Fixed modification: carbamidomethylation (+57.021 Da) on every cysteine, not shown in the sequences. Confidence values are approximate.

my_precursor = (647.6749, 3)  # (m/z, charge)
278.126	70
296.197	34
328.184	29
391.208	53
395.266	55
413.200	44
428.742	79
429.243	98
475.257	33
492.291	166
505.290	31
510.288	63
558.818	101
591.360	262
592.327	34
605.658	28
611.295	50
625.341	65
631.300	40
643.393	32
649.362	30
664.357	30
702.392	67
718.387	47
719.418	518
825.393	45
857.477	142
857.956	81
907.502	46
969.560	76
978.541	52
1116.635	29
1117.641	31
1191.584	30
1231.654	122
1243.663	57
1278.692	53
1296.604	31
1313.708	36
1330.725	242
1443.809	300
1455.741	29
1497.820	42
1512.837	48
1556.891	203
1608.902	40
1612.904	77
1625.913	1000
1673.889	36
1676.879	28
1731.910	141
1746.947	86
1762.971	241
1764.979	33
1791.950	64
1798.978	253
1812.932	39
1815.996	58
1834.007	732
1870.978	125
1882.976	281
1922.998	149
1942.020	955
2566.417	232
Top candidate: AH[+15.9949]CLLVDFLHQVGLFR, 70%
Measured neutral mass: 1940.003 Da
Marked peaks: int. LVD at 328.184, b7 2+ at 413.200, y7 2+ at 428.742, int. LVDF at 475.257, y4 at 492.291, y9 2+ at 558.818, y5 at 591.360, b5 at 611.295, y6-NH3 at 702.392, y6 at 719.418, b7 at 825.393, y8 at 969.560, y9 at 1116.635, y9 isotope at 1117.641, y10 at 1231.654, y11-NH3 at 1313.708, y11 at 1330.725, y12 at 1443.809, y13 at 1556.891

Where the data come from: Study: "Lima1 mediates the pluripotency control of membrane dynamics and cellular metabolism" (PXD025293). organism=Mus musculus. Sample details: treatment: proximity-dependent biotinylation of Lima1 interactors; extract: anti-biotin antibody enrichment of biotinylated peptides. Proteins were cut into peptides with trypsin. The instrument was timsTOF Pro. Where isotope peaks gave a fragment's charge, it was converted to its singly charged m/z.